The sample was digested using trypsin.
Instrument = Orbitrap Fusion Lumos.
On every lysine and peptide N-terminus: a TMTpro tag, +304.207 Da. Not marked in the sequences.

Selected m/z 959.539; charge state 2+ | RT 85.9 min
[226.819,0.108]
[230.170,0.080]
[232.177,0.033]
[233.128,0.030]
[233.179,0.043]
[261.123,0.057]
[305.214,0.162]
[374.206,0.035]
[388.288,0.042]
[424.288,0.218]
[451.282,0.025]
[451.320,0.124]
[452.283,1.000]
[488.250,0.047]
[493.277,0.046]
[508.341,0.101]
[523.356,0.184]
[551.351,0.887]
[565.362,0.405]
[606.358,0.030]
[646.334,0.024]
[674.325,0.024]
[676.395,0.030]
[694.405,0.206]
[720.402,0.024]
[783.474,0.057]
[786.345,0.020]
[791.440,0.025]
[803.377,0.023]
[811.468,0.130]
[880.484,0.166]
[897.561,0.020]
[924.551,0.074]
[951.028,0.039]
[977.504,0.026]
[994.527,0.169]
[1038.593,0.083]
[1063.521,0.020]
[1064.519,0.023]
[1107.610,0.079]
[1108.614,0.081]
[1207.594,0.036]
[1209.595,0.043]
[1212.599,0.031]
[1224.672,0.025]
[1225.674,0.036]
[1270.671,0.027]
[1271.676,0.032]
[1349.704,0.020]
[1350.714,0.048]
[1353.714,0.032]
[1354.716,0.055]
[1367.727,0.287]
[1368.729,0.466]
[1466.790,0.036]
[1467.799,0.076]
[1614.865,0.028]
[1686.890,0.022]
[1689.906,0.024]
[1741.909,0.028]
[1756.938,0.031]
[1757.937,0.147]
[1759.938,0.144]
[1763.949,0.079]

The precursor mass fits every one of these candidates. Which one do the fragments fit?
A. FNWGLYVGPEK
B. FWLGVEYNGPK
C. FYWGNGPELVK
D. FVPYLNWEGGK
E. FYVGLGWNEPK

D; FVPYLNWEGGK.

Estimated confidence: almost certain
Ion assignments:
| m/z | ion |
|---|---|
| 451.320 | y1 +K |
| 508.341 | y2 +G |
| 565.362 | y3 +G |
| 694.405 | y4 +E |
| 880.484 | y5 +W |
| 994.527 | y6 +N |
| 1107.610 | y7 +L |
| 1270.671 | y8 +Y |
| 1367.727 | y9 +P |
| 1466.790 | y10 +V |
| 452.283 | b1 +F |
| 551.351 | b2 +V |
| 811.468 | b4 +PY |
| 924.551 | b5 +L |
| 1038.593 | b6 +N |
| 1224.672 | b7 +W |
| 1353.714 | b8 +E |
| 676.395 | y4-H2O |
| 977.504 | y6-NH3 |
| 1349.704 | y9-H2O |
| 424.288 | a1 |
| 523.356 | a2 |
| 783.474 | a4 |
| 951.028 | parent-NH3^2 |
| 233.128 | internal PY-CO |
| 261.123 | internal PY |
| 374.206 | internal PYL |
| 488.250 | internal PYLN |
| 674.325 | internal PYLNW |
| 803.377 | internal PYLNWE |
| 305.214 | cleaved tag |
| 1108.614 | y7 13C |
| 1225.674 | b7 13C |
| 1271.676 | y8 13C |
| 1368.729 | y9 13C |